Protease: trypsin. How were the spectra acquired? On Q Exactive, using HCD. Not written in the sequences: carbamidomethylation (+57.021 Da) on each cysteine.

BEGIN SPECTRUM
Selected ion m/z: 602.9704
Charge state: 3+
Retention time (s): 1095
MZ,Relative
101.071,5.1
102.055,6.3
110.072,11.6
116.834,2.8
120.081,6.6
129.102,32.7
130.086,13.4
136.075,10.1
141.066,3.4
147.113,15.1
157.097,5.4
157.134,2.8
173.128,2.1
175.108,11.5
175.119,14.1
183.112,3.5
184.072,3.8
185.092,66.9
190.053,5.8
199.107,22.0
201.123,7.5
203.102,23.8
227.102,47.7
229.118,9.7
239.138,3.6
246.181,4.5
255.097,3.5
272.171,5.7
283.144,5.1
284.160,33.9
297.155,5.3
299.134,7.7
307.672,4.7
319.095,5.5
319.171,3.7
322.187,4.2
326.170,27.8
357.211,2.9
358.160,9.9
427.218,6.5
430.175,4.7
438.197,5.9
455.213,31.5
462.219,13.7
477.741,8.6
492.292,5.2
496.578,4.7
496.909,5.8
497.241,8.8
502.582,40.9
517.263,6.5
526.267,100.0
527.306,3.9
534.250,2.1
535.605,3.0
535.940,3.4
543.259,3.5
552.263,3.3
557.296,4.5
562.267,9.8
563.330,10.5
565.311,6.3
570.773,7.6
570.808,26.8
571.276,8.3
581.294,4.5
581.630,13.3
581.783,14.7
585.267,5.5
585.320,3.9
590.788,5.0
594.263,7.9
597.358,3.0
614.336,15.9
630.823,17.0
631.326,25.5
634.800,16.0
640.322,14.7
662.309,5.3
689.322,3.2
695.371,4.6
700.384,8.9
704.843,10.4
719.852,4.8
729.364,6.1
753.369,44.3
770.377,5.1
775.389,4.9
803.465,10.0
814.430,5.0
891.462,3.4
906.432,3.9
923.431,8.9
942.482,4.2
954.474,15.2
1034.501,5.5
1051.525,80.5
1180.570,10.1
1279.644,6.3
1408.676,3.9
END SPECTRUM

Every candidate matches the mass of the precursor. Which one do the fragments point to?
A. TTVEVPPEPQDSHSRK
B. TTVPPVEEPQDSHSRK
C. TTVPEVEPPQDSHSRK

Answer: C

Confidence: confident, 99%
Assigned peaks: 101.071 -> Q immonium, 102.055 -> E immonium, 110.072 -> H immonium, 129.102 -> y(1)-H2O, 130.086 -> y(1)-NH3, 147.113 -> y(1), 173.128 -> TV-CO internal, 175.108 -> a(2), 183.112 -> TV-H2O internal, 185.092 -> b(2)-H2O, 199.107 -> PE-CO internal, 201.123 -> TV internal, 203.102 -> b(2), 227.102 -> PE internal, 229.118 -> EV internal, 284.160 -> b(3)-H2O, 307.672 -> y(5)++, 326.170 -> VPE internal, 358.160 -> EVE internal, 427.218 -> TVPE internal, 438.197 -> PPQD internal, 455.213 -> PEVE internal, 477.741 -> y(8)++, 502.582 -> y(13)+++, 517.263 -> y(9)-H2O++, 526.267 -> y(9)++, 527.306 -> y(4), 535.605 -> y(14)+++, 535.940 -> y(14)+++ M+1, 552.263 -> PEVEP internal, 581.783 -> y(10)-H2O++, 590.788 -> y(10)++, 614.336 -> y(5), 640.322 -> y(11)++, 704.843 -> y(12)++, 729.364 -> y(6), 753.369 -> y(13)++, 954.474 -> y(8), 1034.501 -> y(9)-NH3, 1051.525 -> y(9), 1180.570 -> y(10), 1279.644 -> y(11), 1408.676 -> y(12)